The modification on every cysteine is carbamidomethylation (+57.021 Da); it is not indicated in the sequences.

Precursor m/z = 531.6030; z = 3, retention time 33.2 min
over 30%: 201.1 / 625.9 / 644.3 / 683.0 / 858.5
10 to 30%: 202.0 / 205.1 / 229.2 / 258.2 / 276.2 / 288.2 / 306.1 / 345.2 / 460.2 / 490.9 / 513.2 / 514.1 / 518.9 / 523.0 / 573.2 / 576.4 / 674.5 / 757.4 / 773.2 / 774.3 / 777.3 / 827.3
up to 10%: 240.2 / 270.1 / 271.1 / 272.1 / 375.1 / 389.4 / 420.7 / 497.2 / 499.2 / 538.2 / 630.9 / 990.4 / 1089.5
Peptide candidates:
1. DLNVDNRLDYVEK (prob. 99%)
Calculated mass: 1591.7842 Da | Precursor mass error: +1.9 ppm | Bonds covered: 8 of 12 | Protein's organism: Bacillus subtilis | Precursor neutral mass: 1591.787 Da
Matched peaks:
m/z 201.1: a2
m/z 683.0: y11(2+)
m/z 625.9: y10(2+)
m/z 518.9: y8(2+)
m/z 576.4: y9(2+)
m/z 258.2: y2-H2O
m/z 276.2: y2
m/z 229.2: b2
m/z 827.3: b7
m/z 375.1: y3
m/z 538.2: y4

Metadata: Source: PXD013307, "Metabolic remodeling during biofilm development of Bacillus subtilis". The sample comes from Bacillus subtilis subsp. subtilis NCIB 3610 = ATCC 6051 = DSM 10. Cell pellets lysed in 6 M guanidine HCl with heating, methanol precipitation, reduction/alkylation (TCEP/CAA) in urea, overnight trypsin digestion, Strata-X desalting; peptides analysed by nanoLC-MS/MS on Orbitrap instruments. The sample: strain: NCIB 3610; material: pellicle biofilm cells; time: 28 h. Digestion was done with trypsin. The fragments were produced by HCD. MS2 resolution: low (0.5 m/z tolerance).